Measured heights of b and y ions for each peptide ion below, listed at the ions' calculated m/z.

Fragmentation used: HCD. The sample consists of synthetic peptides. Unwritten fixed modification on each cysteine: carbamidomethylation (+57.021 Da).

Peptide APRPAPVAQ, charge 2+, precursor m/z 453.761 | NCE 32
147.076[27] y1,
169.097[6] b2,
218.114[11] y2,
247.148[2] b5^2+,
295.674[33] b6^2+,
325.198[13] b3,
345.208[7] b7^2+,
380.727[5] b8^2+,
414.235[2] y4,
422.251[5] b4,
485.272[1] y5,
493.288[90] b5,
590.341[3] b6,
689.409[100] b7,
760.446[99] b8

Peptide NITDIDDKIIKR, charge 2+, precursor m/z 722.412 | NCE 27
175.119[23] y1,
228.134[43] b2,
303.214[8] y2,
329.182[13] b3,
416.298[9] y3,
444.209[20] b4,
500.811[9] y8^2+,
529.382[7] y4,
557.293[9] b5,
558.325[11] y9^2+,
608.848[100] y10^2+,
657.477[17] y5,
665.390[19] y11^2+,
772.504[21] y6,
787.347[6] b7,
887.531[38] y7,
1000.615[27] y8,
1028.526[10] b9,
1115.642[33] y9,
1141.610[4] b10,
1216.690[94] y10,
1269.705[8] b11

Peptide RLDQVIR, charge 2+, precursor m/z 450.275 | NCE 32
175.119[100] y1,
257.143[5] b4^2+,
270.192[6] b2,
288.203[8] y2,
306.677[2] b5^2+,
385.219[72] b3,
387.271[5] y3,
513.278[47] b4,
515.330[73] y4,
612.346[72] b5,
630.357[33] y5,
725.430[36] b6,
743.441[40] y6

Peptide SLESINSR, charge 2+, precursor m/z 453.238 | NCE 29
175.119[3] y1,
201.123[38] b2,
262.151[5] y2,
330.166[4] b3,
376.194[16] y3,
417.198[1] b4,
489.278[11] y4,
576.310[54] y5,
705.353[100] y6

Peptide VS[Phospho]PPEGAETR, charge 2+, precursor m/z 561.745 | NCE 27
175.119[3] y1,
267.074[4] b2,
276.167[14] y2,
380.185[6] y7^2+,
405.209[1] y3,
428.712[98] y8^2+,
476.246[2] y4,
533.268[12] y5,
662.310[7] y6,
759.363[100] y7,
856.416[10] y8,
1023.414[1] y9

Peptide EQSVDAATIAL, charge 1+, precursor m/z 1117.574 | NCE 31
203.139[5] y2,
258.108[100] b2,
316.223[5] y3,
345.140[41] b3,
417.271[3] y4,
444.209[44] b4,
559.236[34] b5,
630.273[54] b6,
701.310[39] b7,
802.358[27] b8,
915.442[8] b9,
986.479[7] b10

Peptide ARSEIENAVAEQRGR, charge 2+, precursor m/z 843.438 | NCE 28
175.119[31] y1,
228.146[31] b2,
232.140[54] y2,
315.178[8] b3,
388.242[15] y3,
444.220[54] b4,
516.300[100] y4,
686.347[69] b6,
727.871[31] b13^2+,
729.868[23] y13^2+,
756.382[92] b14^2+,
800.390[31] b7,
807.919[15] y14^2+,
886.485[23] y8,
1000.528[69] y9,
1170.575[85] b11,
1242.655[15] y11,
1458.729[15] y13,
1511.756[8] b14

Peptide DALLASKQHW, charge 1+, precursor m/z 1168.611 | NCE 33
187.071[14] b2,
205.097[3] y1,
300.155[100] b3,
342.156[64] y2,
413.239[53] b4,
470.215[14] y3,
484.277[39] b5,
571.309[20] b6,
598.310[24] y4,
685.342[36] y5,
699.404[8] b7,
756.379[24] y6,
827.462[70] b8,
869.463[10] y7,
964.521[36] b9,
982.547[18] y8,
1053.584[10] y9

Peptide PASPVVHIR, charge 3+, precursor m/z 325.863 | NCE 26
169.097[10] b2,
175.119[11] y1,
213.135[23] y3^2+,
256.129[15] b3,
262.669[8] y4^2+,
288.203[22] y2,
312.203[4] y5^2+,
344.692[2] b7^2+,
353.182[7] b4,
360.729[100] y6^2+,
404.245[29] y7^2+,
425.262[73] y3,
439.764[6] y8^2+,
452.250[24] b5,
524.330[60] y4,
551.319[3] b6,
623.399[22] y5,
720.452[20] y6

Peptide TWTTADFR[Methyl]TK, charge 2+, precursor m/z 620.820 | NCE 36
147.113[3] y1,
248.160[8] y2,
288.134[49] b2,
376.208[2] y6^2+,
389.182[4] b3,
418.277[4] y3,
426.732[3] y7^2+,
477.256[5] y8^2+,
565.346[78] y4,
680.373[16] y5,
751.410[27] y6,
852.457[47] y7,
953.505[100] y8

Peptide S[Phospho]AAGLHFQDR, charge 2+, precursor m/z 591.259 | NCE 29
175.119[60] y1,
239.043[8] b2,
310.080[9] b3,
351.670[42] y5^2+,
367.101[11] b4,
408.212[8] y6^2+,
418.204[27] y3,
436.722[49] y7^2+,
472.241[53] y8^2+,
507.759[27] y9^2+,
565.273[76] y4,
702.332[100] y5,
815.416[21] y6,
872.437[65] y7

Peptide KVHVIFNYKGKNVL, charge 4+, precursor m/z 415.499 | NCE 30
132.102[84] y1,
183.118[5] b3^2+,
231.170[16] y2,
289.195[5] b5^2+,
362.729[11] b6^2+,
365.230[53] b3,
399.233[26] y10^3+,
411.248[100] y7^2+,
419.750[11] b7^2+,
432.255[11] y11^3+,
464.298[26] b4,
468.269[16] y8^2+,
476.942[5] b12^3+,
477.942[16] y12^3+,
510.965[16] y13^3+,
530.330[53] y5,
541.803[68] y9^2+,
577.382[11] b5,
593.840[5] b10^2+,
598.345[32] y10^2+,
658.425[21] y6,
716.409[16] y12^2+,
821.488[26] y7,
838.493[5] b7,
935.531[11] y8,
1082.599[11] y9